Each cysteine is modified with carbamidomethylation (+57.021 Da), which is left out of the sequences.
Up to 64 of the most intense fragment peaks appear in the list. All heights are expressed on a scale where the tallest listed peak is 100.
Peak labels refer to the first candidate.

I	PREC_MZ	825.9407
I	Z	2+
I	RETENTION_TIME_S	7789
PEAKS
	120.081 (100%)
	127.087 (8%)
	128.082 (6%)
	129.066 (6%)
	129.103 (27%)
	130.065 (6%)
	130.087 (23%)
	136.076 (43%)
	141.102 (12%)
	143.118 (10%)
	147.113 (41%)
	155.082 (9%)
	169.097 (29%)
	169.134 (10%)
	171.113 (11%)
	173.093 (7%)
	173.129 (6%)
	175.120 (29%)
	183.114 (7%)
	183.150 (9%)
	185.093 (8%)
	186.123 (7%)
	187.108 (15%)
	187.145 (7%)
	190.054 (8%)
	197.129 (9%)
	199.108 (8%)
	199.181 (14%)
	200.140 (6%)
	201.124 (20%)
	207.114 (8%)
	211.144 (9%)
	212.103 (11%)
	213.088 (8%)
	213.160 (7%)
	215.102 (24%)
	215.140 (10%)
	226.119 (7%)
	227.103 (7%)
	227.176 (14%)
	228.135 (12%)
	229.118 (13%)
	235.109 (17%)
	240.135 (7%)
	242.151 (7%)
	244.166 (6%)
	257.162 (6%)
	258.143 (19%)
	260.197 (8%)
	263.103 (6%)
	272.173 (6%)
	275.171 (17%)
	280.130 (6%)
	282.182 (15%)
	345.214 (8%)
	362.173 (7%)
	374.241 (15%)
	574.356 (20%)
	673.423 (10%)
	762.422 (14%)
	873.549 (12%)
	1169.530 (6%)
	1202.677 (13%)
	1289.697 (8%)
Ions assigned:
147.113	y1
275.171	y2
374.241	y3
574.356	y5
673.423	y6
873.549	y8
1202.677	y12
1289.697	y13
215.102	b2
362.173	b3
129.103	y1-H2O
130.087	y1-NH3
257.162	y2-H2O
258.143	y2-NH3
187.108	a2
120.081	immonium F
Suggested sequence: VDFSGGSQSIVSLVQK, probability 0.99
Elemental formula: C72H119N19O25; Mass error: +2.7 ppm; Cleavages seen: 9 of 15; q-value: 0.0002; Protein match: Hormone-sensitive lipase (hosl-1, Q966P1); Stretches of unproven order: V1-D2, G5-Q8, S9-I10, S12-L13

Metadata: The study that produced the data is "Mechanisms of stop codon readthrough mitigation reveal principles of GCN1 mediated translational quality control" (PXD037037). The study covers Caenorhabditis elegans and Homo sapiens. Proteolytic enzyme: trypsin. Instrument and fragmentation method: Q Exactive HF, HCD.